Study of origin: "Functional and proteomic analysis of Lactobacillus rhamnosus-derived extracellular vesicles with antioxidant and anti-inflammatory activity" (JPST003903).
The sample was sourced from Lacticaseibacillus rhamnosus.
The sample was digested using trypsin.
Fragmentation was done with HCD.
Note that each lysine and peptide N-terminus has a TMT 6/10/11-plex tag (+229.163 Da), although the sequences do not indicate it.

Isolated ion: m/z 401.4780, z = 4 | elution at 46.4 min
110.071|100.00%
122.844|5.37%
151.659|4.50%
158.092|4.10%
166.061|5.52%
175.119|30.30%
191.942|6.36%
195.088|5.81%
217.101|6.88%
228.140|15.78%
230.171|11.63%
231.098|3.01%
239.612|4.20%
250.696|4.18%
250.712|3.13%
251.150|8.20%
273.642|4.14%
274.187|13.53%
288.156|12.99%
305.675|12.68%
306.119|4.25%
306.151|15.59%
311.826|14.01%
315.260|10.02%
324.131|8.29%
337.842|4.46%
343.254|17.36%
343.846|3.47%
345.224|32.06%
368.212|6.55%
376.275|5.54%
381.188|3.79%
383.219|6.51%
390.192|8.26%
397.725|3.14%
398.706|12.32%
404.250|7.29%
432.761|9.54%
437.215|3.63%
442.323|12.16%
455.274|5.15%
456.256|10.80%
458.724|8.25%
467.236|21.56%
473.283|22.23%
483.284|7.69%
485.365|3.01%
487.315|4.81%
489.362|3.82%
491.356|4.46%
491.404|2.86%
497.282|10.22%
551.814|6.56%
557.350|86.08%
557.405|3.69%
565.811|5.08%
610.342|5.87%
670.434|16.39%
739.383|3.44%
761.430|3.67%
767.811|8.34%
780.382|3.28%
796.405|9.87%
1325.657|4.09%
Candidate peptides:
1. LVDLHGEHQAVR	99%
Chemical formula: C67[13C]4H116N21[15N]O20; Precursor error: -0.7 ppm; Explained intensity: 75%; From protein: tRNA-dihydrouridine synthase (dusB, A0A0D6U4Q0); Location: 268-279; Species: Lacticaseibacillus rhamnosus; Neutral mass: 1601.883 Da
Matched peaks: imm H = 110.071, y1-NH3 = 158.092, y1 = 175.119, internal-HG = 195.088, cleaved tag = 230.171, internal-LH = 251.150, y2 = 274.187, y5²⁺ = 305.675, internal-HGE-H2O = 306.119, y8³⁺ = 311.826, a1 = 315.260, internal-HGE = 324.131, b1 = 343.254, y3 = 345.224, y7-NH3²⁺ = 390.192, y7²⁺ = 398.706, b5²⁺ = 404.250, b6²⁺ = 432.761, internal-LHGE = 437.215, b2 = 442.323, y4-H2O = 455.274, y4-NH3 = 456.256, y8-NH3²⁺ = 458.724, y8²⁺ = 467.236, y4 = 473.283, b7²⁺ = 497.282, b3 = 557.350, b8²⁺ = 565.811, y5 = 610.342, b4 = 670.434, y6 = 739.383, y7 = 796.405